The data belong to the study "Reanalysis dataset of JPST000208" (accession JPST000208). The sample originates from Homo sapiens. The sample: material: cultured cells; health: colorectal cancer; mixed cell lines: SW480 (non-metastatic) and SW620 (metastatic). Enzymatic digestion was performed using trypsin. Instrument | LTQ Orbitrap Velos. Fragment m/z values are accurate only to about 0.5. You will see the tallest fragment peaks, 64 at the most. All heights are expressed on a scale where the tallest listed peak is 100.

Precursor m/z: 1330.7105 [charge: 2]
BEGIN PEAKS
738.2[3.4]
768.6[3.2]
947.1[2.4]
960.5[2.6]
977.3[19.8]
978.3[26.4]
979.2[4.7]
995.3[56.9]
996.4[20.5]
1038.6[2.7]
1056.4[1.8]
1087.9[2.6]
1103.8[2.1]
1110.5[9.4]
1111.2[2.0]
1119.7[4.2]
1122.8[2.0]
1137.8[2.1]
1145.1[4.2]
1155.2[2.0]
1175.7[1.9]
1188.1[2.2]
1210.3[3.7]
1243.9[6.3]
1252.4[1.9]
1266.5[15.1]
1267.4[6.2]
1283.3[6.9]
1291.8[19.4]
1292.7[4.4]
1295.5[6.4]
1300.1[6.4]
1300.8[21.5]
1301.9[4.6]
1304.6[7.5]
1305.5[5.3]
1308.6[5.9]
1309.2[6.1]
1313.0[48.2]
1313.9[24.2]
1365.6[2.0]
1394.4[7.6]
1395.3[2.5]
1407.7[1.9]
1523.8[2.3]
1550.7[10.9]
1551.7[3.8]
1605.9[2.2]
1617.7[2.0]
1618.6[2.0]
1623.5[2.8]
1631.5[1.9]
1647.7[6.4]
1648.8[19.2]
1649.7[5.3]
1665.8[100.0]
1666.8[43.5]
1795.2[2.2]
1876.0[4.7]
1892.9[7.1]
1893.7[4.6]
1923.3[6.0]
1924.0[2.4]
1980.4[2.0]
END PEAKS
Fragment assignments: 738.2 y6; 947.1 y16++; 977.3 y8-H2O; 978.3 y8-NH3; 979.2 y8-NH3 isotope; 995.3 y8; 996.4 y8 isotope; 1038.6 b9; 1110.5 y9; 1119.7 b10-H2O; 1210.3 y21++; 1266.5 b11; 1267.4 b11 isotope; 1295.5 y11; 1523.8 y13; 1550.7 b14; 1551.7 b14 isotope; 1647.7 b15-H2O; 1648.8 b15-NH3; 1649.7 b15-NH3 isotope; 1665.8 b15; 1666.8 b15 isotope; 1892.9 y16; 1893.7 y16 isotope
Proposed peptide: IKLNGLENRVEVGKDQEFTVDTR [90%]
Mods: none
Calculated mass: 2659.3929 Da
Matched intensity: 62%
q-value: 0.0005
Protein match: Filamin-B (FLNB, O75369)
Location: 947-969
Protein's organism: Homo sapiens
Precursor neutral mass: 2659.406 Da
Order not fixed by the main ion series: I1-K2, L3-E7, N8-R9, G13-K14, Q16-E17, F18-R23